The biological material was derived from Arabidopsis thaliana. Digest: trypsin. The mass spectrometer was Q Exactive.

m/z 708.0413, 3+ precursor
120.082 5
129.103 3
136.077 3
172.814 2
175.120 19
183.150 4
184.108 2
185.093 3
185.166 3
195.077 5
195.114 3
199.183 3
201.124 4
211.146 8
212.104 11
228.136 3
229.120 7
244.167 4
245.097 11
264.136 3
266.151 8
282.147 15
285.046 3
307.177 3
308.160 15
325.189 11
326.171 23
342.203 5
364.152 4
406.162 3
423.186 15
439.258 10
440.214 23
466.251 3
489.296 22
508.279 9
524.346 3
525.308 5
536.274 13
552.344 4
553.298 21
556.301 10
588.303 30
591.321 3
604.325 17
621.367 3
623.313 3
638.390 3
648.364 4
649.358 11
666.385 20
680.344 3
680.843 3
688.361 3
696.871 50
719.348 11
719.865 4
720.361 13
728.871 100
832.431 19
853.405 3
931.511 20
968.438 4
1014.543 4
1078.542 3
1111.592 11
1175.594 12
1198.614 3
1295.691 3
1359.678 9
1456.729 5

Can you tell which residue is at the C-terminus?
R (arginine).

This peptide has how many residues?
18 residues in total.

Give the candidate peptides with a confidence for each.
NPLDLLPPSPM[Oxidation]VLDDWKR (0.99)

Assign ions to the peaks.
y1+ at 175.120, y3+ at 489.296, y4+ at 604.325, y5+ at 719.348, y6+ at 832.431, y7+ at 931.511, y7++ at 466.251, y8+ at 1078.542, y9+ at 1175.594, y9++ at 588.303, y11+ at 1359.678, y11++ at 680.344, y12+ at 1456.729, y12++ at 728.871, b2+ at 212.104, b3+ at 325.189, b4+ at 440.214, b5+ at 553.298, b6+ at 666.385, y8-CH4SO+ at 1014.543, y9-CH4SO+ at 1111.592, y9-CH4SO++ at 556.301, y12-CH4SO++ at 696.871, y12-H2O++ at 719.865, y12-NH3++ at 720.361, b2-NH3+ at 195.077, b3-H2O+ at 307.177, b3-NH3+ at 308.160, b4-NH3+ at 423.186, b5-NH3+ at 536.274, b6-NH3+ at 649.358, a2+ at 184.108, a5+ at 525.308, a6+ at 638.390, int. PL-CO at 183.150, int. PS at 185.093, int. PP at 195.114, int. LD-CO at 201.124, int. PL at 211.146, int. LD at 229.120, int. PM[Oxidation] at 245.097, int. PPS-H2O at 264.136, int. PPS at 282.147, int. PLD at 326.171, int. LDL at 342.203, int. PLDL at 439.258, int. PLDLL at 552.344, y11++ isotope at 680.843

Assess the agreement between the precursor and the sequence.
Theoretical m/z 708.0382; mass error +4.3 ppm.